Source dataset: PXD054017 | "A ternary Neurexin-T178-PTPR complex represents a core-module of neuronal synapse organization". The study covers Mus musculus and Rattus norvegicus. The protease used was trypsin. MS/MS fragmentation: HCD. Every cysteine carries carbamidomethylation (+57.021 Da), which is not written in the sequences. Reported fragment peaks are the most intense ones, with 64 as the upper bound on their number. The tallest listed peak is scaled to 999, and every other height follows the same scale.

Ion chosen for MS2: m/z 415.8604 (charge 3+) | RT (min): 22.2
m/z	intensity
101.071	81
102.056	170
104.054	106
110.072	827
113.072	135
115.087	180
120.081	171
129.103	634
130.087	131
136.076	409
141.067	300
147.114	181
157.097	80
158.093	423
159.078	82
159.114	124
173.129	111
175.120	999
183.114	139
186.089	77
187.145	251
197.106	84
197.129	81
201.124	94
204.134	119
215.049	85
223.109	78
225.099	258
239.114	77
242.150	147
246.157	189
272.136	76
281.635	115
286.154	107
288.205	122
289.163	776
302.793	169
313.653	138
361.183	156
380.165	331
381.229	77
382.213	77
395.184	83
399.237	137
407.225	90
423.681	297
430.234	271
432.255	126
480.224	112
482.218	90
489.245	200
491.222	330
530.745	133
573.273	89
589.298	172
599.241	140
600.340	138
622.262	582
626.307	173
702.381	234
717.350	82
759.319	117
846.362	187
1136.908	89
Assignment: NATLSHMSDNR
ID confidence: 0.99
Mods: none
Precursor error: +2.1 ppm
Intensity explained: 48%
Backbone bonds with an ion: 8 of 10
Protein match: Similar to CG31653-PA, isoform CRA_a (Bltp3b, A6IFS5)
Residues: 921-931
Organism: Rattus norvegicus
Observed mass: 1244.559 Da
Order not fixed by the main ion series: N1-A2, S8-D9
Fragment matches:
104.054: imm. M
110.072: imm. H
158.093: a2+
173.129: int LS-CO
175.120: y1+
183.114: int LS-H2O
186.089: b2+
197.106: int SH-CO
201.124: int LS
225.099: int SH
272.136: y2-NH3+
289.163: y2+
380.165: y6++
382.213: b4-H2O+
423.681: y7++
480.224: y8++
491.222: y4+
530.745: y9++
622.262: y5+
759.319: y6+
846.362: y7+